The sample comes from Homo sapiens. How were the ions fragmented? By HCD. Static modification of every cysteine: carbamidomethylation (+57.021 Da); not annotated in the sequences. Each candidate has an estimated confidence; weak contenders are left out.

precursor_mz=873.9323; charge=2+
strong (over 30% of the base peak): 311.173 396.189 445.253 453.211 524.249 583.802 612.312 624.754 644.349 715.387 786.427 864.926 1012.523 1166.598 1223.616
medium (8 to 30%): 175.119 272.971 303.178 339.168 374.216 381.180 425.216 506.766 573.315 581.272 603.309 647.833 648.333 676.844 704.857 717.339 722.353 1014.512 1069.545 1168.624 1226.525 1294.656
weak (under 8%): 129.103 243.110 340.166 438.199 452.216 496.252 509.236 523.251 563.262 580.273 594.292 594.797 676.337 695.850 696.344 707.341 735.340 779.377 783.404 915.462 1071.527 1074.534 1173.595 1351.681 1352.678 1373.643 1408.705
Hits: {"(-17.03)-QAGVGGAGPGPEAAAQAAQR": "99%"}
Modifications: cyclisation to pyroglutamate on the N-terminus
Monoisotopic mass: 1745.8445 Da
Error: +3.2 ppm
Matched intensity: 85%
Cleavages seen: 16 of 19
Protein: Serine/threonine-protein kinase H2 (PSKH2, Q96QS6)
Stretches of unproven order: Q1-V4
Peak annotations: 175.119 -> y_1 | 243.110 -> int GGAG | 303.178 -> y_2 | 311.173 -> a_4 | 339.168 -> b_4 | 374.216 -> y_3 | 381.180 -> int PGPE | 396.189 -> b_5 | 425.216 -> a_6 | 445.253 -> y_4 | 452.216 -> int PGPEA | 453.211 -> b_6 | 496.252 -> a_7 | 506.766 -> y_10 2+ | 523.251 -> int PGPEAA | 524.249 -> b_7 | 563.262 -> b_8-H2O | 573.315 -> y_5 | 581.272 -> b_8 | 583.802 -> y_12 2+ | 603.309 -> y_13-H2O 2+ | 612.312 -> y_13 2+ | 644.349 -> y_6 | 647.833 -> y_14 2+ | 648.333 -> y_14 2+ isotope | 676.337 -> y_15 2+ | 695.850 -> y_16-H2O 2+ | 696.344 -> y_16-NH3 2+ | 704.857 -> y_16 2+ | 715.387 -> y_7 | 717.339 -> b_10-H2O | 735.340 -> b_10 | 786.427 -> y_8 | 864.926 -> precursor-H2O 2+ | 915.462 -> y_9 | 1012.523 -> y_10 | 1069.545 -> y_11 | 1166.598 -> y_12 | 1223.616 -> y_13 | 1294.656 -> y_14 | 1351.681 -> y_15 | 1352.678 -> y_15 isotope | 1373.643 -> b_17 | 1408.705 -> y_16